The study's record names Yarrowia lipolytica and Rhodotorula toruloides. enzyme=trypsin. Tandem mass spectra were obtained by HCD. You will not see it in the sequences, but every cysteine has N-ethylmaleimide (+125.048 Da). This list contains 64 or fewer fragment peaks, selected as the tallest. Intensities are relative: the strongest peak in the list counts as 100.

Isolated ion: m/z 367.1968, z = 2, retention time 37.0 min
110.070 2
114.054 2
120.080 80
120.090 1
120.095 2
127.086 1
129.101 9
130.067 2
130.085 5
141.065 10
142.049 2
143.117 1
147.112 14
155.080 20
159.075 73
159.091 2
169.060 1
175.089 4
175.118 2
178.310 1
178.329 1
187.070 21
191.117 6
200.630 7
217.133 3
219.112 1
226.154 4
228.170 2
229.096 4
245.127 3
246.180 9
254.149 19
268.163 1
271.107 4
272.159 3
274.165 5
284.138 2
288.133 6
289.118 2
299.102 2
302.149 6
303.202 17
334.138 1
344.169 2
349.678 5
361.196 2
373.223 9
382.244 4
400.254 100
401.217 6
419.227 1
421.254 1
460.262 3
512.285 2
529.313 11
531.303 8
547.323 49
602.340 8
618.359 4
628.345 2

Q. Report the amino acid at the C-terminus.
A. Residue: lysine (K).

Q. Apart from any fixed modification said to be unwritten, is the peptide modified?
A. None to report.

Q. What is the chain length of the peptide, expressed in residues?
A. The peptide has 7 residues.

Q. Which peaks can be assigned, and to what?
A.
- 147.112: y1
- 246.180: y2
- 303.202: y3
- 400.254: y4
- 200.630: y4 2+
- 547.323: y5
- 274.165: y5 2+
- 618.359: y6
- 187.070: b2
- 334.138: b3
- 129.101: y1-H2O
- 130.085: y1-NH3
- 228.170: y2-H2O
- 382.244: y4-H2O
- 169.060: b2-H2O
- 159.075: a2
- 127.086: int PG-CO
- 155.080: int PG
- 191.117: int AF-CO
- 217.133: int FP-CO
- 219.112: int AF
- 245.127: int FP
- 254.149: int PGV
- 302.149: int FPG
- 401.217: int FPGV
- 120.080: immonium F

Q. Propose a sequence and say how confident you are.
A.
- DAFPGVK: secure

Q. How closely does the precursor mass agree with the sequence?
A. The error is -2.2 ppm relative to the theoretical m/z of 367.1976.

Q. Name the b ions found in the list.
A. b2 and b3.

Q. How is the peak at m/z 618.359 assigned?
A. The signal at m/z 618.359 is annotated y6: the last 6 residues (AFPGVK), charge 1+.

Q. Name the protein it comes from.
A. FGENESH: predicted gene_1.392 protein (FGENESH: predicted gene_1.392, A0A0K3CBL4, Rhodotorula toruloides), residues 78 to 84 (other genes whose proteins hold it: 2).